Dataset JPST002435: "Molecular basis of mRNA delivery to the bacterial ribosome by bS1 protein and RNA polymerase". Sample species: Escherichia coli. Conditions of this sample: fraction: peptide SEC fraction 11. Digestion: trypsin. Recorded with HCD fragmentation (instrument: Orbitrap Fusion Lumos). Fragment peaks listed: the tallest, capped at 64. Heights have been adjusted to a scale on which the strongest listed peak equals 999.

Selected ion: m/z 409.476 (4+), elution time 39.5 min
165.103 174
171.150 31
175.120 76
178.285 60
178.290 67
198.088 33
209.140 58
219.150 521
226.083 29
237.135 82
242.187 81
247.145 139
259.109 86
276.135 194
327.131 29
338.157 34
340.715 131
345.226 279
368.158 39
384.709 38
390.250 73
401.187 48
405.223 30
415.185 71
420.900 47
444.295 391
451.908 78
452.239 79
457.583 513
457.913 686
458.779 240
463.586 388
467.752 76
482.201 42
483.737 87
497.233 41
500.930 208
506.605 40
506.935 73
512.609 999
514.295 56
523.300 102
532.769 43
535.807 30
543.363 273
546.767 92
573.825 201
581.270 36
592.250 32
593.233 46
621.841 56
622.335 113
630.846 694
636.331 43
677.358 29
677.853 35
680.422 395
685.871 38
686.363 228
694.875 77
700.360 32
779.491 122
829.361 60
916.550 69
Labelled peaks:
175.120,y1+
209.140,int(HV-CO)
219.150,a2+
237.135,int(HV)
247.145,b2+
276.135,int(FQ)
340.715,y6++
345.226,y3+
368.158,int(TEH)
384.709,y13++++
390.250,y7++
405.223,precursor-NH3++++
420.900,y11+++
444.295,y4+
458.779,y8++
463.586,y12+++
482.201,int(NTEH)
512.609,y13+++
514.295,y9-H2O++
523.300,y9++
543.363,y5+
546.767,b9++
573.825,y10++
621.841,y11-H2O++
622.335,y11-NH3++
630.846,y11++
680.422,y6+
685.871,y12-H2O++
686.363,y12-NH3++
694.875,y12++
779.491,y7+
916.550,y8+
Possible peptides: {"VFQNTEHVHVVGLR": 0.99}
Monoisotopic mass: 1633.8689 Da; Explained intensity: 68%; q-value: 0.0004; Source protein: Chromosome partition protein MukB (mukB, Q8XDG0); Residues: 1452-1465; Neutral mass: 1633.875 Da